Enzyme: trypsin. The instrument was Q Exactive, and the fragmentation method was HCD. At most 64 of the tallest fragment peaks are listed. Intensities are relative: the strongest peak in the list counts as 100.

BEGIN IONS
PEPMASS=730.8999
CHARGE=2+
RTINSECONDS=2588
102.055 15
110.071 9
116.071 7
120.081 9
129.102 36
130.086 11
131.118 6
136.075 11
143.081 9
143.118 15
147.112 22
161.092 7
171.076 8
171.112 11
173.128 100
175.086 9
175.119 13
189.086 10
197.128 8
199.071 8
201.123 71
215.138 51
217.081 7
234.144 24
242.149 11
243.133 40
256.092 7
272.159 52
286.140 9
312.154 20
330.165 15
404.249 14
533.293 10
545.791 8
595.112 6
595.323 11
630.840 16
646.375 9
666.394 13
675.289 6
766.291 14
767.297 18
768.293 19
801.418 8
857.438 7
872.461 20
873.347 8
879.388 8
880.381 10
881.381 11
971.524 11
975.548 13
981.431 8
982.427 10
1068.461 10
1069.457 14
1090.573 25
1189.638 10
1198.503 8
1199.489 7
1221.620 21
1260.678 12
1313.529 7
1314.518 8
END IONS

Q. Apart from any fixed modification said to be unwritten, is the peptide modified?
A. The answer is no.

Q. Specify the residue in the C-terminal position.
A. That is lysine (K).

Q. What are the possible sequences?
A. SLAVDSNKLEGLSK
Chance of being right: 0.99

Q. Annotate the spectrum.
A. y1+ (147.112), y2+ (234.144), y4+ (404.249), y5+ (533.293), y6+ (646.375), y9+ (975.548), y10+ (1090.573), y10++ (545.791), y11+ (1189.638), y11++ (595.323), y12+ (1260.678), y12++ (630.840), b2+ (201.123), b3+ (272.159), y1-H2O+ (129.102), y1-NH3+ (130.086), a2+ (173.128), int(AV-CO) (143.118), int(AV) (171.112), int(LE-CO) (215.138), int(LE) (243.133), int(AVD) (286.140), imm E (102.055)

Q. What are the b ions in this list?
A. b2 and b3.

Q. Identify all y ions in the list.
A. y1, y2, y4, y5, y6, y9, y10, y11 and y12.

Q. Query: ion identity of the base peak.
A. The peak at m/z 173.128 is assigned to a2+, which represents the first 2 residues (SL), charge 1+, minus CO.

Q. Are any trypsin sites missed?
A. 1 missed: after K8.